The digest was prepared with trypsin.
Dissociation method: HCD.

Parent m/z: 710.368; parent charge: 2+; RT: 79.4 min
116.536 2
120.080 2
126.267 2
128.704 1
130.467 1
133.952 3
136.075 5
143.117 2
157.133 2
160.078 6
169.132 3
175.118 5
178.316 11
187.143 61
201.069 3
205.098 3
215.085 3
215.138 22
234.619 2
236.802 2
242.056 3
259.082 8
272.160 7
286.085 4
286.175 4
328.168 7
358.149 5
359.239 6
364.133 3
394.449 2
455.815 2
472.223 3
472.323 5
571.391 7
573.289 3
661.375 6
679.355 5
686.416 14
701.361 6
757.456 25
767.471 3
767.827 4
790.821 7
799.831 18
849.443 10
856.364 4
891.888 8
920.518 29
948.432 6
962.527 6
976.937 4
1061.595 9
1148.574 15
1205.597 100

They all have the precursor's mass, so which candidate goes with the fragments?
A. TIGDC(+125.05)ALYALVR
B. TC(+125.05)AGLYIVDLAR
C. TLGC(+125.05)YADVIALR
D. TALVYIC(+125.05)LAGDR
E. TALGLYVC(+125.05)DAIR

Option C, TLGC(+125.05)YADVIALR. How many b and y ions does each candidate match? 5 for A, 3 for B, 11 for C, 2 for D and 3 for E.

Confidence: firm, 99%
Peak identities:
175.118	y1
359.239	y3
472.323	y4
571.391	y5
686.416	y6
757.456	y7
920.518	y8
1148.574	y9
1205.597	y10
215.138	b2
272.160	b3
187.143	a2
701.361	precursor-H2O^2+
286.085	int. GC(+125.05)
136.075	Imm-Y